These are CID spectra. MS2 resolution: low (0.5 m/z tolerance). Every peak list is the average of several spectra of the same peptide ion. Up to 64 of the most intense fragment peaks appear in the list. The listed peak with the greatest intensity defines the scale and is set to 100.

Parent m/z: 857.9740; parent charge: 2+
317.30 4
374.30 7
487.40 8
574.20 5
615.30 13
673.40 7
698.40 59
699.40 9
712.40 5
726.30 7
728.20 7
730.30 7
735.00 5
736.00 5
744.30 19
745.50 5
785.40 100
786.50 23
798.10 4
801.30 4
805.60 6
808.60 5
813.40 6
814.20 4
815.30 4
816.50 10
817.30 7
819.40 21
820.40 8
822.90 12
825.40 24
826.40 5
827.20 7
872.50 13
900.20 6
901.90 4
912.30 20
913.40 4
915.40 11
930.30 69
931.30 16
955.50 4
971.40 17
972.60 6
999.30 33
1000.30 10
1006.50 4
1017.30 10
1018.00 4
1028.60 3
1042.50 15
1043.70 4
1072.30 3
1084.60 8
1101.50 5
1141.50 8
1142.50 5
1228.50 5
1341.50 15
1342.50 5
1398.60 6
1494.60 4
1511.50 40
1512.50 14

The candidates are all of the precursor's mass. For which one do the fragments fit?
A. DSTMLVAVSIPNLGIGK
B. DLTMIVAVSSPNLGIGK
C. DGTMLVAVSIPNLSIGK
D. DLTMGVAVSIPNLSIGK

Answer: B
How many b and y ions does each candidate match? 11 for A, 18 for B, 5 for C and 6 for D.

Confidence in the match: almost certain, 99%
Peak assignments:
- 785.40: y8
- 930.30: b9
- 698.40: y7
- 1511.50: b15
- 999.30: b10-H2O
- 825.40: b8-H2O
- 786.50: y8 13C
- 912.30: b9-H2O
- 744.30: b7
- 971.40: y10
- 931.30: b9 13C
- 1042.50: y11
- 1341.50: b13
- 1512.50: b15 13C
- 872.50: y9
- 1017.30: b10
- 1000.30: b10-H2O 13C
- 699.40: y7 13C
- 487.40: y5
- 1141.50: y12
- 726.30: b7-H2O
- 374.30: y4
- 673.40: b6
- 972.60: y10 13C
- 1398.60: b14
- 826.40: b8-H2O 13C
- 1342.50: b13 13C
- 1142.50: y12 13C
- 1228.50: b12
- 574.20: b5
- 1043.70: y11 13C
- 913.40: b9-H2O 13C
- 1494.60: b15-NH3
- 815.30: a8
- 317.30: y3